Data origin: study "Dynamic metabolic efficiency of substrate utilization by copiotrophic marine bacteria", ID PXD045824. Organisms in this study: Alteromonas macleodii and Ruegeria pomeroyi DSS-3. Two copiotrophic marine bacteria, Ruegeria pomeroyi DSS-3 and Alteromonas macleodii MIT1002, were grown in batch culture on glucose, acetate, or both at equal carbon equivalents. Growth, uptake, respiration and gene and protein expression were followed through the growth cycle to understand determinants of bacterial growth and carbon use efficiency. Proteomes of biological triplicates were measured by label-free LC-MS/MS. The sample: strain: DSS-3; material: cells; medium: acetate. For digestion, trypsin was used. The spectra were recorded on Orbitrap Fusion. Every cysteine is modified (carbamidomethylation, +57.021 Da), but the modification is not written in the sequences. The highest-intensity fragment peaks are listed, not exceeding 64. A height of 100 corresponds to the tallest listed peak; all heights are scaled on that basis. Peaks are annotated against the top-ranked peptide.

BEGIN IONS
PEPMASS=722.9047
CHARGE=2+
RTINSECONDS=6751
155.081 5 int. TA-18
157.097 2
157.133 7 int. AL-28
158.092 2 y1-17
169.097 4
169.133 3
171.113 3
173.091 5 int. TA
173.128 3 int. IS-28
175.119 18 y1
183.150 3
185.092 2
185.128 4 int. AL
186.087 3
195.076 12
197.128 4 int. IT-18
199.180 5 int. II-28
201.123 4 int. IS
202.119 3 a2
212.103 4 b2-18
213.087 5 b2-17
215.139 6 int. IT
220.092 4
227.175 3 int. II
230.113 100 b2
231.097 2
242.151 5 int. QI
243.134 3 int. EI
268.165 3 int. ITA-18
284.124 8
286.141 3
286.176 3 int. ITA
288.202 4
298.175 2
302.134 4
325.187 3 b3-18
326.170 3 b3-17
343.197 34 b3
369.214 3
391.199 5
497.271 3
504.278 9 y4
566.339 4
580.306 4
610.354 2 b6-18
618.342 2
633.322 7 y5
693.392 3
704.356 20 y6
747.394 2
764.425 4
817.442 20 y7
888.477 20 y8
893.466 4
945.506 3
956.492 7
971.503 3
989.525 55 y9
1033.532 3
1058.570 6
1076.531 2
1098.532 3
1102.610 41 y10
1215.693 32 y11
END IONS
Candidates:
* TQIITALAEISER, probability 0.99
Molecular formula: C62H109N17O22
Precursor error: +1.1 ppm
Matched intensity: 79%
Source protein: HAD-superfamily subfamily IIA hydrolase, TIGR01459 (SPO3151, Q5LNQ2)
Measured neutral mass: 1443.795 Da
Order not shown by the fragments: T1-Q2, I10-E12